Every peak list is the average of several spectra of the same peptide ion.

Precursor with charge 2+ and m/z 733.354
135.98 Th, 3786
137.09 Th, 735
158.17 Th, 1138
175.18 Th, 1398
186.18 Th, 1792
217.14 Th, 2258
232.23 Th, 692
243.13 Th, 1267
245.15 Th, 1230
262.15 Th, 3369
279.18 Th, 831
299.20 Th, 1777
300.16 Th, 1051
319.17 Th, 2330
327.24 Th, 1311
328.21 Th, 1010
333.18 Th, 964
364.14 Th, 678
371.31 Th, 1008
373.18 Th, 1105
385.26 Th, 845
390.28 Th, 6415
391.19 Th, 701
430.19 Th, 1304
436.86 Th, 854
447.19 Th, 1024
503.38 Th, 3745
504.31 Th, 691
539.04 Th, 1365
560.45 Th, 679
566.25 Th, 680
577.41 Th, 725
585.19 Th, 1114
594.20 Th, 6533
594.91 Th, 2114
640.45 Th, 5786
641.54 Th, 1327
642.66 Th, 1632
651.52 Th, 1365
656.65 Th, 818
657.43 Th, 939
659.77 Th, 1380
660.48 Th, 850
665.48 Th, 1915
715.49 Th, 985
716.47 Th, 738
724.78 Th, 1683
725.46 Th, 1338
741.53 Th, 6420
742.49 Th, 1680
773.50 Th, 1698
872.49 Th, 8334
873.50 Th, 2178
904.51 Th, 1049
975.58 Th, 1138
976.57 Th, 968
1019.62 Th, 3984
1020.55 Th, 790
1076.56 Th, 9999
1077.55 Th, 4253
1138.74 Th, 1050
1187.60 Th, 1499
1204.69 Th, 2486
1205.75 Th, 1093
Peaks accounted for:
m/z 158.17: y1-NH3
m/z 175.18: y1
m/z 232.23: y2
m/z 245.15: b2-NH3
m/z 262.15: b2
m/z 319.17: y3
m/z 371.31: y7²⁺
m/z 373.18: b3-NH3
m/z 390.28: y4 or b3
m/z 430.19: b4-NH3
m/z 436.86: y8²⁺
m/z 447.19: b4
m/z 503.38: y5
m/z 504.31: y5 M+1
m/z 539.04: y10²⁺ or b9²⁺
m/z 566.25: a5
m/z 577.41: b5-NH3
m/z 594.20: b5
m/z 640.45: y6
m/z 641.54: y6 M+1
m/z 725.46: b6
m/z 741.53: y7
m/z 742.49: y7 M+1
m/z 872.49: y8
m/z 873.50: y8 M+1
m/z 1019.62: y9
m/z 1020.55: y9 M+1
m/z 1076.56: y10
m/z 1077.55: y10 M+1
m/z 1187.60: y11-NH3
m/z 1204.69: y11
m/z 1205.75: y11 M+1
Hits: {"FNQGFMTHIASGR": "99%"}
Modified residues: none | Monoisotopic mass: 1464.6932 Da | Stretches of unproven order: F1-N2, I9-A10

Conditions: This sample is of Zea mays origin. Dissociation method: HCD. MS2 resolution: low (0.5 m/z tolerance).